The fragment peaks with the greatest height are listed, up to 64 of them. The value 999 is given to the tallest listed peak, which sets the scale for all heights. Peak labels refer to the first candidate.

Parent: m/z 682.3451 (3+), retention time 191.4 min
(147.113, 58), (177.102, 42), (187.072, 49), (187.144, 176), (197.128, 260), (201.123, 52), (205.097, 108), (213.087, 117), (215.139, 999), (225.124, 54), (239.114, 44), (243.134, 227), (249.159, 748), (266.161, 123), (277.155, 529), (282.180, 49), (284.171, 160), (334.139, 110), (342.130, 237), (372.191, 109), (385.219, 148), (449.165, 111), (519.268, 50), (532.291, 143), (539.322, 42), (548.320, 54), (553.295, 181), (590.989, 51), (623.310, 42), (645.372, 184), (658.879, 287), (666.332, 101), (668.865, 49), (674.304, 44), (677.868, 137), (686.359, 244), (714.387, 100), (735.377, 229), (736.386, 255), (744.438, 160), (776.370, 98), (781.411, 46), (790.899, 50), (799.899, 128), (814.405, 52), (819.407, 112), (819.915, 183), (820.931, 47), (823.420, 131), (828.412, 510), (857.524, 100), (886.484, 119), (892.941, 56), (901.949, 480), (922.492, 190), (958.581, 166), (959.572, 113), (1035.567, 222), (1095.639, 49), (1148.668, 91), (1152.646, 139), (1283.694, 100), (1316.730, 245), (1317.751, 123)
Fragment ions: 147.113 [y1+ +K]; 284.171 [y2+ +H]; 385.219 [y3+ +T]; 532.291 [y4+ +F]; 645.372 [y5+ +L]; 744.438 [y6+ +V]; 857.524 [y7+ +I]; 958.581 [y8+ +T]; 1095.639 [y9+ +H]; 548.320 [y9++]; 1152.646 [y10+ +G]; 1283.694 [y11+ +M]; 677.868 [y12++ +A]; 735.377 [y13++ +D]; 799.899 [y14++ +E]; 828.412 [y15++ +G]; 901.949 [y16++ +F]; 243.134 [b2+ +EI]; 266.161 [y2-H2O+]; 668.865 [y12-H2O++]; 790.899 [y14-H2O++]; 819.407 [y15-H2O++]; 892.941 [y16-H2O++]; 225.124 [b2-H2O+]; 372.191 [b3-H2O+]; 215.139 [a2+]; 177.102 [internal FG-CO]; 187.072 [internal GE]; 205.097 [internal FG]; 239.114 [internal HT]; 334.139 [internal FGE]; 449.165 [internal FGED]; 819.915 [y15-H2O++ M+1]
Possible peptides: {"EIFGEDAMGHTIVLFTHK": "very high, 99%"}
PTMs: none | Chemical formula: C93H141N23O27S | Error: +2.3 ppm | Explained intensity: 52% | Order not shown by the fragments: E1-I2

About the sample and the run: Source species: Homo sapiens. Peptides were produced with trypsin as the protease. Fragmentation technique: HCD.